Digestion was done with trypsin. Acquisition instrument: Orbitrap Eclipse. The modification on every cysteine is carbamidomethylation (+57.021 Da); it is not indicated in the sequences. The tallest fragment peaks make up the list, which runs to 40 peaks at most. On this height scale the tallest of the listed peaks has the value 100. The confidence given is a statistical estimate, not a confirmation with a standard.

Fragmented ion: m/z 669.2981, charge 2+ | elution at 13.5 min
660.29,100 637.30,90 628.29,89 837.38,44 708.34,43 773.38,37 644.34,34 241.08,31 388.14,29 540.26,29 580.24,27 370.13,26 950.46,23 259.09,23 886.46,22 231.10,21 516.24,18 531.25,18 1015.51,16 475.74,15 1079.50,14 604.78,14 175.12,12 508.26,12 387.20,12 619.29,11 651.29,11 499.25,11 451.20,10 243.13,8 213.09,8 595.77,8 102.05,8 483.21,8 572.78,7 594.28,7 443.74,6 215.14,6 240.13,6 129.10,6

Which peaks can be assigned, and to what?
* 175.12 = y1
* 451.20 = y3
* 580.24 = y4
* 708.34 = y5
* 837.38 = y6
* 950.46 = y7
* 475.74 = y7++
* 1079.50 = y8
* 540.26 = y8++
* 604.78 = y9++
* 259.09 = b2
* 388.14 = b3
* 387.20 = y3-CH4SO
* 516.24 = y4-CH4SO
* 644.34 = y5-CH4SO
* 773.38 = y6-CH4SO
* 886.46 = y7-CH4SO
* 443.74 = y7-CH4SO++
* 1015.51 = y8-CH4SO
* 508.26 = y8-CH4SO++
* 531.25 = y8-H2O++
* 572.78 = y9-CH4SO++
* 595.77 = y9-H2O++
* 241.08 = b2-H2O
* 370.13 = b3-H2O
* 483.21 = b4-H2O
* 102.05 = a1
* 231.10 = a2
* 637.30 = precursor-CH4SO++
* 660.29 = precursor-H2O++
* 215.14 = internal EL-CO
* 243.13 = internal EL

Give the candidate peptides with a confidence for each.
{"EEELEKEM[Oxidation]ER": "confident"}